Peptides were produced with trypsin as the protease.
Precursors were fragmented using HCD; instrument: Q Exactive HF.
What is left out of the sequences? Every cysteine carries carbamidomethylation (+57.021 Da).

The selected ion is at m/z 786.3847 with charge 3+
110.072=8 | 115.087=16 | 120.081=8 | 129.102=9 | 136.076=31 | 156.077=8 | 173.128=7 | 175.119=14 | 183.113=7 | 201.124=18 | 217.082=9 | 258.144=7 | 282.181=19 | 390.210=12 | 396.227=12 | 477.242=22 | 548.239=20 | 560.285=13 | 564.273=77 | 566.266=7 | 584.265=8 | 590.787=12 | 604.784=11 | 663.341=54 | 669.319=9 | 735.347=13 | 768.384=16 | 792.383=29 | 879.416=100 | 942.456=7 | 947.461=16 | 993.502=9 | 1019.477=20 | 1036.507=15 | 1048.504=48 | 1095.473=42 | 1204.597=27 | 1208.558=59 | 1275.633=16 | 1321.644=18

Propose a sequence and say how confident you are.
YGYTHLSTGDLLR[Deamidated]SEVSSGSAR (confidence 90%)

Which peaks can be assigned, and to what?
immonium H at 110.072, immonium Y at 136.076, int(LS-CO) at 173.128, y1 at 175.119, int(LS-H2O) at 183.113, int(LS) at 201.124, int(SE) at 217.082, y4 at 390.210, y5 at 477.242, b10²⁺ at 548.239, y6 at 564.273, b11²⁺ at 604.784, y7 at 663.341, b6 at 735.347, y15²⁺ at 768.384, y8 at 792.383, y9 at 879.416, y10-NH3 at 1019.477, y10 at 1036.507, b10 at 1095.473, b11 at 1208.558, b12 at 1321.644

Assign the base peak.
m/z 879.416 is due to y9, that is, the last 9 residues (SEVSSGSAR), charge 1+.

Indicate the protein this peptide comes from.
Adenylate kinase isoenzyme 1 (AK1, P00568), residues 32 to 53.